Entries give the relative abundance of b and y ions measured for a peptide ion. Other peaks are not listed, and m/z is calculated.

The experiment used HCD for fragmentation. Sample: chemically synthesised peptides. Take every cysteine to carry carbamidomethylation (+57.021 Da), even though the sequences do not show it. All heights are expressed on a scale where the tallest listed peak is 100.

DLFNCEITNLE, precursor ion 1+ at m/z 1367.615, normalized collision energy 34
[148.060, 1] [y1] [229.118, 64] [b2] [261.145, 11] [y2] [376.187, 76] [b3]
[476.235, 11] [y4] [490.230, 100] [b4] [589.319, 4] [y5] [650.260, 86] [b5]
[779.303, 80] [b6] [878.392, 2] [y7] [892.387, 26] [b7] [992.435, 8] [y8]
[993.435, 12] [b8] [1107.478, 4] [b9] [1220.562, 17] [b10]

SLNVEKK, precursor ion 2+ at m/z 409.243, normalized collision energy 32
[147.113, 16] [y1] [201.123, 32] [b2] [275.208, 41] [y2] [309.184, 6] [y5++]
[315.166, 10] [b3] [365.727, 10] [y6++] [404.250, 20] [y3] [414.235, 3] [b4]
[503.319, 22] [y4] [617.362, 100] [y5] [730.446, 5] [y6]

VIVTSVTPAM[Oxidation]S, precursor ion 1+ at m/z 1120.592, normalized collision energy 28
[213.160, 5] [b2] [253.085, 11] [y2] [312.228, 5] [b3] [324.122, 4] [y3]
[413.276, 7] [b4] [421.175, 100] [y4] [500.308, 8] [b5] [522.223, 42] [y5]
[599.376, 6] [b6] [621.291, 2] [y6] [700.424, 10] [b7] [708.323, 2] [y7]
[809.371, 2] [y8]

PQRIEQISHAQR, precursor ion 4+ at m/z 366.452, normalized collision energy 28
[175.119, 16] [y1] [187.611, 1] [y3++] [191.614, 4] [b3++] [226.119, 3] [b2]
[256.140, 24] [y4++] [299.656, 15] [y5++] [303.178, 19] [y2] [312.677, 6] [b5++]
[356.198, 10] [y6++] [363.865, 6] [b9+++] [374.215, 80] [y3] [376.706, 29] [b6++]
[382.220, 4] [b3] [413.230, 16] [y10+++] [420.228, 5] [y7++] [430.230, 3] [b11+++]
[433.248, 6] [b7++] [455.916, 100] [y11+++] [476.764, 8] [b8++] [484.749, 4] [y8++]
[511.274, 34] [y4] [541.291, 4] [y9++] [545.294, 3] [b9++] [598.306, 39] [y5]
[624.346, 6] [b5] [711.390, 5] [y6] [752.405, 14] [b6] [839.448, 4] [y7]
[865.489, 3] [b7] [952.521, 3] [b8]

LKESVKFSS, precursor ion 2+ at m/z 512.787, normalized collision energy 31
[106.050, 6] [y1] [193.082, 21] [y2] [242.186, 52] [b2] [340.150, 7] [y3]
[371.229, 24] [b3] [416.750, 4] [b7++] [456.245, 98] [y8++] [458.261, 5] [b4]
[460.266, 14] [b8++] [468.245, 34] [y4] [557.329, 8] [b5] [567.314, 21] [y5]
[654.346, 35] [y6] [685.424, 6] [b6] [783.388, 100] [y7] [832.493, 9] [b7]
[911.483, 9] [y8] [919.525, 3] [b8]

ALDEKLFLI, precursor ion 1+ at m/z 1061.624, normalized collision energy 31
[185.128, 12] [b2] [245.186, 4] [y2] [300.155, 32] [b3] [429.198, 36] [b4]
[557.293, 25] [b5] [633.433, 10] [y5] [670.377, 100] [b6] [817.445, 65] [b7]
[930.529, 44] [b8]

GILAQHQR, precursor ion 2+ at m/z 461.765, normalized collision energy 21
[171.113, 22] [b2] [175.119, 7] [y1] [284.197, 26] [b3] [303.178, 15] [y2]
[320.170, 25] [y5++] [355.234, 10] [b4] [376.712, 100] [y6++] [433.254, 5] [y7++]
[440.236, 24] [y3] [483.293, 4] [b5] [568.295, 31] [y4] [620.352, 11] [b6]
[639.332, 59] [y5] [748.410, 4] [b7] [752.416, 36] [y6]